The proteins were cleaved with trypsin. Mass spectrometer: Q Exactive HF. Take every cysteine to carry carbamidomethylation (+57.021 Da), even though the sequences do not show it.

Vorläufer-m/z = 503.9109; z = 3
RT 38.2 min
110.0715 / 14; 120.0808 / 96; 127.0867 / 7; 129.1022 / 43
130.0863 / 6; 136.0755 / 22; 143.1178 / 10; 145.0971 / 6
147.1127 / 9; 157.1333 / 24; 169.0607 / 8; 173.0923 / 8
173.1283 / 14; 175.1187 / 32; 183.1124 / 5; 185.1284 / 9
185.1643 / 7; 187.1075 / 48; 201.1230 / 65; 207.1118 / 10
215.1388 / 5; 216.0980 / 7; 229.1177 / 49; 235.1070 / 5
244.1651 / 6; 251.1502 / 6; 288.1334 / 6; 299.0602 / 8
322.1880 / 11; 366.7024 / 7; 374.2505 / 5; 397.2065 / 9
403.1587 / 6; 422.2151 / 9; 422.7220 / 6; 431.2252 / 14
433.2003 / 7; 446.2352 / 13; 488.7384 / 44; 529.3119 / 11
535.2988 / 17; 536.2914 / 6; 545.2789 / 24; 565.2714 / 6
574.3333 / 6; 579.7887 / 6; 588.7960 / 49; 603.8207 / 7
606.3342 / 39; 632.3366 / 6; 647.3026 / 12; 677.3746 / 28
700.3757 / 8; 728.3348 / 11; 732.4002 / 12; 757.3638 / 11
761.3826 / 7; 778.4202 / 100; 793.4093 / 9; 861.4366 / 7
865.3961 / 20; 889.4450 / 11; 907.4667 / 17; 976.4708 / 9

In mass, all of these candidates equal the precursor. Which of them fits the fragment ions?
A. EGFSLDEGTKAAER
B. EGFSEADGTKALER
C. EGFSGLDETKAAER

Choice A (EGFSLDEGTKAAER). The matched b and y ions number 11 for A, 3 for B and 5 for C.

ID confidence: 99%
Labelled peaks: imm. F (120.0808), b2-H2O (169.0607), y1 (175.1187), y7++ (366.7024), b4-H2O (403.1587), y8-H2O++ (422.2151), y8++ (431.2252), y4 (446.2352), y9++ (488.7384), y10++ (545.2789), y5 (574.3333), y11-H2O++ (579.7887), y11++ (588.7960), y7 (732.4002), y8 (861.4366), y9 (976.4708)
Likely co-fragmented peptide: VETAANVFR (2+, m/z 503.77): b2 (229.1177), y2 (322.1880), y4 (535.2988), y5 (606.3342), y6 (677.3746), y7 (778.4202), y8 (907.4667)